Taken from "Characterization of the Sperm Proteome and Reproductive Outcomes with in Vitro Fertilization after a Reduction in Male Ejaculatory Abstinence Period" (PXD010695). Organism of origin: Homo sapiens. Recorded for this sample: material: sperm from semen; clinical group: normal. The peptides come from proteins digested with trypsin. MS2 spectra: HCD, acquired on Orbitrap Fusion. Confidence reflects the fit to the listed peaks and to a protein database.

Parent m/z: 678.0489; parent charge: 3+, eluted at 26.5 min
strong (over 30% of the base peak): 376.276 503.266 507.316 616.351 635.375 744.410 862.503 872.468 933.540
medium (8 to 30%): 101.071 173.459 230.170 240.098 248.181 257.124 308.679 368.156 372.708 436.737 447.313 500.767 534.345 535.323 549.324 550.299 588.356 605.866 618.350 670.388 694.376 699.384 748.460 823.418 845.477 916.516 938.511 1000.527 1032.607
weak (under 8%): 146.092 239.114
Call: (+229.16)-DSAIQQQVANLQMK(+229.16), almost certain, 99%
Modifications: a TMT 6/10/11-plex tag on the N-terminus and a TMT 6/10/11-plex tag on K14 | Elemental formula: C81[13C]8H152N22[15N]2O27S | Explained intensity: 71% | Bond coverage: 11 of 13 | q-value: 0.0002 | Source protein: Cytoplasmic dynein 1 heavy chain 1 (DYNC1H1, Q14204) | Residues: 1229-1242 | Precursor neutral mass: 2031.125 Da | Stretches of unproven order: D1-A3
Interpreted peaks:
101.07 → Q immonium
230.17 → whole tag
257.12 → int. QQ
376.28 → y1
503.27 → b3
507.32 → y2
588.36 → a4
616.35 → b4
618.35 → y3-NH3
635.38 → y3
744.41 → b5
748.46 → y4
845.48 → y5-NH3
862.50 → y5
872.47 → b6
916.52 → y6-NH3
933.54 → y6
1000.53 → b7
1032.61 → y7